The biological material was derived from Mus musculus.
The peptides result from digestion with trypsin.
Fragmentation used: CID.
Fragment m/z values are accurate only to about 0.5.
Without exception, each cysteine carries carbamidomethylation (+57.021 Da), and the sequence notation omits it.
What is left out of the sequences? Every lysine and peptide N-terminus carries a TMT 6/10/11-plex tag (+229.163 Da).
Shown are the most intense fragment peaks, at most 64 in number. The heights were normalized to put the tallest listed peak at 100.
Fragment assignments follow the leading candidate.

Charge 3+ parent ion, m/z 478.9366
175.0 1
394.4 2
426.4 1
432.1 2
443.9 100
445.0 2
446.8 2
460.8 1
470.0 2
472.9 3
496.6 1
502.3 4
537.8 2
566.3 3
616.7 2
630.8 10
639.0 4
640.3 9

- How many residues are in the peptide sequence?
  Residue count: 9.

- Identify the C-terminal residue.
  It is arginine (R).

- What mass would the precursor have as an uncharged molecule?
  Result 1433.788 Da; calc: (m/z − 1.00728) × 3.

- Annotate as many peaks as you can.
  394.4 [b3(2+) +KAE], 502.3 [b5(2+) +SE], 566.3 [b7(2+) +AG], 630.8 [b8(2+) +E], 640.3 [b2-H2O], 472.9 [precursor-H2O(3+)]

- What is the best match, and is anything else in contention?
    KAESEAGER (99%)

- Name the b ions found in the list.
  b3, b5, b7 and b8.

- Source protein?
  Sorbin and SH3 domain containing 1 (Sorbs1, A0A5F8MPJ2), residues 1028 to 1036.

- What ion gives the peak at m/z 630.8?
  The peak at m/z 630.8 is assigned to b8(2+), which represents the first 8 residues (KAESEAGE), charge 2+.